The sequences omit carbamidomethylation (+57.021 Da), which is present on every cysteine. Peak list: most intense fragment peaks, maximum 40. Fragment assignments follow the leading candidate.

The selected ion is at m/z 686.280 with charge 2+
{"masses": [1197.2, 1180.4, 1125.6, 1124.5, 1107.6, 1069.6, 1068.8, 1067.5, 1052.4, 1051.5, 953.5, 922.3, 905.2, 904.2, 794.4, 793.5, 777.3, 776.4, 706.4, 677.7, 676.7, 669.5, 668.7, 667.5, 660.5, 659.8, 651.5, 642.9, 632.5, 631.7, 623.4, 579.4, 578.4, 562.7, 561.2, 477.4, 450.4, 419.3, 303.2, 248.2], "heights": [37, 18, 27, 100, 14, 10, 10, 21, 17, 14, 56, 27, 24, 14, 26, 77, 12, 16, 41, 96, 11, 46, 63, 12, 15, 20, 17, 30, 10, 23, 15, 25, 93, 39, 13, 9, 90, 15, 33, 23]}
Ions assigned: 303.2 y2; 450.4 y3; 578.4 y4; 706.4 y5; 793.5 y6; 953.5 y7; 477.4 y7++; 1067.5 y8; 1124.5 y9; 562.7 y9++; 642.9 y10++; 248.2 b2; 419.3 b4; 922.3 b8; 561.2 b5-H2O; 776.4 b7-H2O; 1052.4 b9-NH3; 1180.4 b10-NH3; 677.7 parent-H2O++; 579.4 y4 13C; 794.4 y6 13C; 1125.6 y9 13C
Proposed sequence: SCGNCSQQFQR (confidence 0.99)
PTMs: only the fixed ones | Elemental formula: C52H82N20O20S2 | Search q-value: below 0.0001

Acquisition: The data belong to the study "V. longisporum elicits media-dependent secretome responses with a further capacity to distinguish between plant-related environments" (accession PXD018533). The sample comes from Verticillium longisporum. Sample details: strain: Vl43; material: culture supernatant (exoproteome); medium: simulated xylem medium; time: 4 days in test medium after 4 days pre-culture. For digestion, trypsin was used. Fragment spectra were generated by CID and measured on LTQ Orbitrap Velos. Fragment m/z values are accurate only to about 0.5.